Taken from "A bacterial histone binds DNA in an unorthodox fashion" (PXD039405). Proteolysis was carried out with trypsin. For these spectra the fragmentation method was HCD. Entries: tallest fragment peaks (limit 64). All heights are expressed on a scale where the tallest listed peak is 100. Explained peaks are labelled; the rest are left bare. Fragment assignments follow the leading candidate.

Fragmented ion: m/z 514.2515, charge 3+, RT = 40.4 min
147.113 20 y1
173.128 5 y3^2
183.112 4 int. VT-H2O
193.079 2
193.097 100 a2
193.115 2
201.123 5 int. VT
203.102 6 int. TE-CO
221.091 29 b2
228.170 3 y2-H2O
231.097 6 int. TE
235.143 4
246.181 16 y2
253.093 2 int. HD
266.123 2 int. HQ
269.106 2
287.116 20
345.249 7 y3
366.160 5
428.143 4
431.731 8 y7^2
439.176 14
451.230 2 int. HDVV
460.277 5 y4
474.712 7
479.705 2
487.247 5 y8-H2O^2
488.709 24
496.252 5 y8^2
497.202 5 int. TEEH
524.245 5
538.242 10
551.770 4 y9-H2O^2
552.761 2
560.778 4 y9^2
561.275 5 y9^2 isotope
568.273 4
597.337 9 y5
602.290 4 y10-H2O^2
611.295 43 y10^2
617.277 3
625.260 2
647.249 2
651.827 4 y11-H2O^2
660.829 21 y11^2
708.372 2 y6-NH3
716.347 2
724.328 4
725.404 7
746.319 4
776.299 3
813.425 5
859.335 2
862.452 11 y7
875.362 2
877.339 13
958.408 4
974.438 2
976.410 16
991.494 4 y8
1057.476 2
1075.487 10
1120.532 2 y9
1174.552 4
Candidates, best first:
1. GYVTEEHQHDVVK [0.99]
Elemental formula: C67H101N19O23
Intensity explained: 65%
Backbone bonds with an ion: 10 of 12
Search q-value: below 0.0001
Measured neutral mass: 1539.733 Da
Order taken from the database: G1-Y2, H7-Q8